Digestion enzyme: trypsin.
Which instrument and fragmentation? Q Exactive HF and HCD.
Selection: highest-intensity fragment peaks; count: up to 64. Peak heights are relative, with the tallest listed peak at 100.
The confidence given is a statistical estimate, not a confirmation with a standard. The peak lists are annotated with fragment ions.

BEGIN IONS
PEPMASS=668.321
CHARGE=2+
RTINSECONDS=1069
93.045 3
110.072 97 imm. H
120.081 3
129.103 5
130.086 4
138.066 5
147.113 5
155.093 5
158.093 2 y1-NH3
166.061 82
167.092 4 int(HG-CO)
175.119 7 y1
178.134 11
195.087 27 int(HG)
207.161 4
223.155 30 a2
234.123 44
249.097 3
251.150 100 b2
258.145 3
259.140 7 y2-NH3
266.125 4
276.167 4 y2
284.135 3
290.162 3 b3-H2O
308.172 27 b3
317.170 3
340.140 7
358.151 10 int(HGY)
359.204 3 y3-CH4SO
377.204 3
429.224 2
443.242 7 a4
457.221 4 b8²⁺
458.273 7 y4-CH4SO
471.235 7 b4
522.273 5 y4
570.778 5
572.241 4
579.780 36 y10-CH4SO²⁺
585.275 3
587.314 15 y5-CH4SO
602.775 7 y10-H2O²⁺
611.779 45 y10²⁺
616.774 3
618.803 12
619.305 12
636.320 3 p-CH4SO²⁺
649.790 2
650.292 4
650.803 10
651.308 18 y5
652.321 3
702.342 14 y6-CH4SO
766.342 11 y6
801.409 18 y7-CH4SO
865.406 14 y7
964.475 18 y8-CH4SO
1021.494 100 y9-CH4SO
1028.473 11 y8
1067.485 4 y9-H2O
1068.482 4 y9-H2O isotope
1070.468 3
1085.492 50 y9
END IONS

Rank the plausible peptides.
IHGYVDEVM[Oxidation]TR
Posterior probability: 0.99
Next best: none found

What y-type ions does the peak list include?
y1, y2, y4, y5, y6, y7, y8, y9 and y10.

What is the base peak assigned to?
mz=251.150; ion=b2; description=the first 2 residues (IH), charge 1+

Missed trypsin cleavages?
Zero.